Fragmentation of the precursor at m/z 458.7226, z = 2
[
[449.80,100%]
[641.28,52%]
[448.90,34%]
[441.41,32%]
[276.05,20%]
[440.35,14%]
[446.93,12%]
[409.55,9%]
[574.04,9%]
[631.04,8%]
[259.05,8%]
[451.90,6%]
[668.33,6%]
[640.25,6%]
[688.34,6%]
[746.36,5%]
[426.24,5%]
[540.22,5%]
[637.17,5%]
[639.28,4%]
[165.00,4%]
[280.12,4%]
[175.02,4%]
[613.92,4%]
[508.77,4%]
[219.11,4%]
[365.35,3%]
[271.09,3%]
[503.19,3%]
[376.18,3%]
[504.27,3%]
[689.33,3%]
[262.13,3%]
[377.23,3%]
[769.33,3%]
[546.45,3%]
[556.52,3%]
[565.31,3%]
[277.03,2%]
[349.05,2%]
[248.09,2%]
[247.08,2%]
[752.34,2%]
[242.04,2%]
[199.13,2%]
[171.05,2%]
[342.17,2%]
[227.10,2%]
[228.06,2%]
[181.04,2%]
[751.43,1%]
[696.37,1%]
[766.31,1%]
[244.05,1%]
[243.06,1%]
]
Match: FQTMEEK(+4.03) (99%)
Modified residues: a SILAC label on K7
Calculated monoisotopic mass: 915.4310 Da
Mass error: -0.4 ppm
Matched intensity: 47%
Protein: Large ribosomal subunit protein uL3 (RPL3, P39023)
Location: 379-385
Taxon: Homo sapiens
Measured neutral mass: 915.431 Da
Marked peaks:
a(2): 248.09
b(2)-NH3: 259.05
y(2)-H2O: 262.13
b(2): 276.05
y(2): 280.12
a(3): 349.05
prec-H2O^2+: 449.80
y(4): 540.22
b(5): 637.17
y(5): 641.28
y(6)-NH3: 752.34
y(6): 769.33

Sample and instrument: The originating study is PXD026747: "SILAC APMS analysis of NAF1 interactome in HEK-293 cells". The sample comes from Homo sapiens. Proteins were cut into peptides with trypsin. Data acquired on LTQ Orbitrap Elite. MS2 resolution: low (0.5 m/z tolerance).